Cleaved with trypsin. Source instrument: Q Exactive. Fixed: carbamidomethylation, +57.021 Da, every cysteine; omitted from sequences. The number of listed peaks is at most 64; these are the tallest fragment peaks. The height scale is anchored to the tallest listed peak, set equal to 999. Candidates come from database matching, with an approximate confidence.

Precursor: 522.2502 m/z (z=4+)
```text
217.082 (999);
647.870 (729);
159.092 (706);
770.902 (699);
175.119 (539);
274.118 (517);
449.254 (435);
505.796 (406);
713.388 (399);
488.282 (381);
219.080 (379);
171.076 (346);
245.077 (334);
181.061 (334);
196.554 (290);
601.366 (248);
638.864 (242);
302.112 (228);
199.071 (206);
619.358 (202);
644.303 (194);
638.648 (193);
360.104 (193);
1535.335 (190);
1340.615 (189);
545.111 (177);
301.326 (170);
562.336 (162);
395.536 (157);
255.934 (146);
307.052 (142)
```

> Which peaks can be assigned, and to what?
159.09 immonium W, 175.12 y1, 217.08 a2, 245.08 b2, 274.12 internal DW-CO, 302.11 internal DW, 360.10 b3, 449.25 y7^2, 505.80 y8^2, 562.34 y9^2, 619.36 y10^2, 638.86 y11-H2O^2, 647.87 y11^2, 713.39 y12^2, 770.90 y13^2

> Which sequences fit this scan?
DEDWDMGNIIHTLTNRR
Assignment confidence: 99%
Other contenders: n/a

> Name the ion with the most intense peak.
Peak at m/z 217.082, assigned a2: the first 2 residues (DE), charge 1+, minus CO.

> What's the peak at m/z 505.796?
The m/z 505.796 peak is y8^2, meaning the last 8 residues (IHTLTNRR), charge 2+.

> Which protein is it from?
1,4-alpha-glucan branching enzyme (GBE1, A0A671V463), residues 437 to 453.

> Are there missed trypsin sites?
The enzyme failed to cut after R16, giving a count of 1.